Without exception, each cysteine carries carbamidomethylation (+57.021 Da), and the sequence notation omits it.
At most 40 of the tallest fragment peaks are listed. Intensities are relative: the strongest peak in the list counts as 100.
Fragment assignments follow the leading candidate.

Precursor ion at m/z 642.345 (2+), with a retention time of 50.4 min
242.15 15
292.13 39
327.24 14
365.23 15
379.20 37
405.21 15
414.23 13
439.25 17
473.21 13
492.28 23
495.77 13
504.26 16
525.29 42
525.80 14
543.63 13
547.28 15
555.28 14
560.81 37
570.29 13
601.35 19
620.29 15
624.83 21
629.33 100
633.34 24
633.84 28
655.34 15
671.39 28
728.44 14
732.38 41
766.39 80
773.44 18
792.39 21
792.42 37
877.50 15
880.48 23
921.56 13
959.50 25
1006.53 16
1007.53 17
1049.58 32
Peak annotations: b3 = 292.13 | y3 = 379.20 | b4 = 405.21 | y4 = 492.28 | y9^2 = 525.29 | y10^2 = 560.81 | y5 = 629.33 | p-H2O^2 = 633.34 | p-NH3^2 = 633.84 | b6 = 655.34 | y6 = 766.39 | b7 = 792.42 | b9 = 1006.53 | b9 13C = 1007.53 | y9 = 1049.58
Shortlist: {"YAGLLHHLTMK": "99%"}
Modified residues: none; Chemical formula: C59H94N16O14S; Monoisotopic mass: 1282.6856 Da; Intensity explained: 55%; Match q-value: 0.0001; Order not fixed by the main ion series: M10-K11

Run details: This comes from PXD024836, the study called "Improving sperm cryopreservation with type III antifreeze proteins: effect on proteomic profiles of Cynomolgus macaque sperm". Conditions of this sample: organism: Macaca fascicularis; material: sperm. The peptides come from proteins digested with trypsin. Which instrument? timsTOF Pro.